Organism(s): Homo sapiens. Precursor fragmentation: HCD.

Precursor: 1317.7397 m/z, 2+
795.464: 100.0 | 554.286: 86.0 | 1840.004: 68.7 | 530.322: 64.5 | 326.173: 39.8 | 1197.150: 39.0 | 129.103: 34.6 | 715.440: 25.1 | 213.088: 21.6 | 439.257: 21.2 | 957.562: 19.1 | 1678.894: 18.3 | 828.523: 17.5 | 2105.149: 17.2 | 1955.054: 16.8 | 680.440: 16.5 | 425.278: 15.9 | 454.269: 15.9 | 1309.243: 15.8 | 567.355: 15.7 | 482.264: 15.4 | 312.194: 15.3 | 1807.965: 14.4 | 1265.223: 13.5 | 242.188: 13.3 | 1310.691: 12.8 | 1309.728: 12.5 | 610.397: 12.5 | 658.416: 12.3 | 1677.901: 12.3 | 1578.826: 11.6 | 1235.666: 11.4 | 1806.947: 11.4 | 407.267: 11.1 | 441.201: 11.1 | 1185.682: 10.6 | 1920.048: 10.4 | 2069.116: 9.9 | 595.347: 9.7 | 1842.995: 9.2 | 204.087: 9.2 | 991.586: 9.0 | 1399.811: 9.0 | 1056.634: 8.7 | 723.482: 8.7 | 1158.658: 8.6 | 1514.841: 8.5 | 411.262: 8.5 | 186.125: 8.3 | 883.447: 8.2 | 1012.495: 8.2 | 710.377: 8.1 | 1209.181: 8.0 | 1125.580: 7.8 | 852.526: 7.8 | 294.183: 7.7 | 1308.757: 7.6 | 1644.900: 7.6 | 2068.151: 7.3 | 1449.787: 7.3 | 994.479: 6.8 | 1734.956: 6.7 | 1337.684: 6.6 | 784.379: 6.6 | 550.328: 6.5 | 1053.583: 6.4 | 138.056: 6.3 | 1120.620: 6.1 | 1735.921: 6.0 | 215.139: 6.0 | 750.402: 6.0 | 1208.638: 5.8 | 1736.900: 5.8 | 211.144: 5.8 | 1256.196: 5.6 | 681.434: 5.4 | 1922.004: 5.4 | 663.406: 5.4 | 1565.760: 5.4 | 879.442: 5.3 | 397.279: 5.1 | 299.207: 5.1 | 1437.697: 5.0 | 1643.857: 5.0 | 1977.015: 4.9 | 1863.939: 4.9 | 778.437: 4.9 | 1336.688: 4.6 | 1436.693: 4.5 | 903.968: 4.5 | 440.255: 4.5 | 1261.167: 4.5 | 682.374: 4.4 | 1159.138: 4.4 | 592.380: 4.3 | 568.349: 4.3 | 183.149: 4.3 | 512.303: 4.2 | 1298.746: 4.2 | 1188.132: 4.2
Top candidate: LKPDILDPVEDTLEVELGKPLTIS [99%]
Elemental formula: C119H200N26O40 | Backbone bonds with an ion: 17 of 23 | Protein match: Interleukin-18 receptor accessory protein (IL18RAP, O95256) | Residues: 249-272 | Neutral mass: 2633.465 Da
Fragment assignments: 530.322 [y5+], 658.416 [y6+], 715.440 [y7+], 828.523 [y8+], 957.562 [y9+], 1056.634 [y10+], 1185.682 [y11+], 1298.746 [y12+], 1399.811 [y13+], 1514.841 [y14+], 1643.857 [y15+], 1840.004 [y17+], 1955.054 [y18+], 1197.150 [y22++], 242.188 [b2+], 454.269 [b4+], 567.355 [b5+], 680.440 [b6+], 795.464 [b7+], 991.586 [b9+], 1120.620 [b10+], 1235.666 [b11+], 1336.688 [b12+], 1449.787 [b13+], 1578.826 [b14+], 1677.901 [b15+], 1806.947 [b16+], 903.968 [b16++], 1920.048 [b17+], 2105.149 [b19+], 1265.223 [b23++], 512.303 [y5-H2O+], 1188.132 [y22-H2O++], 550.328 [b5-NH3+], 663.406 [b6-NH3+], 778.437 [b7-NH3+], 1256.196 [b23-H2O++], 183.149 [int(PL-CO)], 186.125 [int(GK)], 211.144 [int(PL)], 213.088 [int(PD)], 215.139 [int(TL)], 294.183 [int(PLT-H2O)], 299.207 [int(LGK)], 312.194 [int(PLT)], 326.173 [int(PDI)], 425.278 [int(PLTI)], 439.257 [int(PDIL)], 441.201 [int(DPVE)], 554.286 [int(PDILD)], 1337.684 [b12+ 13C], 1678.894 [b15+ 13C], 1807.965 [b16+ 13C]